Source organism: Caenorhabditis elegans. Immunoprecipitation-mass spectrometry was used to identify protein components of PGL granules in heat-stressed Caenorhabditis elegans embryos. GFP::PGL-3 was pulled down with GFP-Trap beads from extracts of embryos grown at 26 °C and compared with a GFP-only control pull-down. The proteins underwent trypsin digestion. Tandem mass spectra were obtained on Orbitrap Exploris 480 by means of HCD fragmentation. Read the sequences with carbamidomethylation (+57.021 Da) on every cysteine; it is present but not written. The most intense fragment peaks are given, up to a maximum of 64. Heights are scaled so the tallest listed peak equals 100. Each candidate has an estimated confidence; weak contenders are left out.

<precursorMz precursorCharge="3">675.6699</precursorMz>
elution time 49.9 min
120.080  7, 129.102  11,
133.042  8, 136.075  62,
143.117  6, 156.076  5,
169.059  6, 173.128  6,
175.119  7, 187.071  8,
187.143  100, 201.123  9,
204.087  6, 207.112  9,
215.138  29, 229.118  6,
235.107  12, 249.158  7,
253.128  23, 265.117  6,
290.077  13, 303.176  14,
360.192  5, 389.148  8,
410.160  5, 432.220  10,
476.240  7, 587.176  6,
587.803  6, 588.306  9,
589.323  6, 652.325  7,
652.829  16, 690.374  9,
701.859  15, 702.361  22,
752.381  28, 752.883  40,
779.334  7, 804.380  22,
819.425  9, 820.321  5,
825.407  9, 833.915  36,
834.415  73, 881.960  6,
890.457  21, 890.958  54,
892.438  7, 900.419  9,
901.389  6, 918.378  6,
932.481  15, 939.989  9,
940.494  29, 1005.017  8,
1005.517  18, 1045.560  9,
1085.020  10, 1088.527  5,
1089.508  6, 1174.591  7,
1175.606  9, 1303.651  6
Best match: FGLAGDM(+15.99)ALQSVETLSGGQK (strong)
PTMs: oxidation on M7
Formula: C86H141N23O31S
Explained intensity: 9%
Source protein: ABC transporter domain-containing protein (abcf-3, Q20306)
Neutral mass: 2023.988 Da
Stretches of unproven order: F1-A8, S11-V12, S16-K20
Peak identities:
mz,ion
120.080,immonium F
129.102,y1-H2O
476.240,y5
589.323,y6
690.374,y7
779.334,b8
819.425,y8
892.438,b9
1005.517,y10
1089.508,b11-H2O